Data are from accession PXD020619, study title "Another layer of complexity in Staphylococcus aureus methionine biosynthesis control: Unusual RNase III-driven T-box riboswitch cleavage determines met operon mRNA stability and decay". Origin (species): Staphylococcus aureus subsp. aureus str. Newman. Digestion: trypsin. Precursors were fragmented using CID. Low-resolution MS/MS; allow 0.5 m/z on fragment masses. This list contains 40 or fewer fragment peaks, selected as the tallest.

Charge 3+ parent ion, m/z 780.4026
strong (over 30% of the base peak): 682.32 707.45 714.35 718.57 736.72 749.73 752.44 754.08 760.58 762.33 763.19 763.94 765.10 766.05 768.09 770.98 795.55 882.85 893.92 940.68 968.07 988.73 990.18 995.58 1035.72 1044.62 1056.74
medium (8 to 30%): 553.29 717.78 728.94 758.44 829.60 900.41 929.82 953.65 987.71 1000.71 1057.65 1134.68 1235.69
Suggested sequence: IIGIDLGTTNSC(+57.02)VTVLEGDEPK(+8.01) [0.60]
Peak assignments: {"y5": 553.29, "y6": 682.32, "y7": 795.55, "y9": 995.58, "b17++": 893.92, "b20++": 1044.62, "b20-H2O++": 1035.72, "y15++ or b16++": 829.60}